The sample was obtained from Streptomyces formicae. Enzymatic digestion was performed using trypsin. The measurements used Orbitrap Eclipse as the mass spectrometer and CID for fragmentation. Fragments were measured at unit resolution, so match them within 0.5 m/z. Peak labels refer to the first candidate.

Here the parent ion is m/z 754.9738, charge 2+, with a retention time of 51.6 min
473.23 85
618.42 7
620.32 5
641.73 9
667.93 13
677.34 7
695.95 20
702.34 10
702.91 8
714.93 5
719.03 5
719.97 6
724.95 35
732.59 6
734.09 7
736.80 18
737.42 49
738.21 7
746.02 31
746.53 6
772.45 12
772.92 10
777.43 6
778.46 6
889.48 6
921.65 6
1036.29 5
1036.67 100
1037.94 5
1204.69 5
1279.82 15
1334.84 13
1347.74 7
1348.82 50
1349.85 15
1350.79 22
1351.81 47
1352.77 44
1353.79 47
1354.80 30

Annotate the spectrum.
y5: 473.23
y8: 772.45
b1: 737.42
b3: 921.65
b4: 1036.67
b7++: 618.42
b8: 1334.84
b8++: 667.93
precursor-H2O++: 746.02

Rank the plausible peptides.
[TMTpro]-K[TMTpro]ALDAAGVR
Reliability: very high, 99%

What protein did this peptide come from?
Phytoene desaturase, pro-zeta-carotene producing (KY5_7135, A0A291QL15), residues 241 to 249.

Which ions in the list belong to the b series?
b1, b3, b4, b7 and b8.

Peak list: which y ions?
y5 and y8.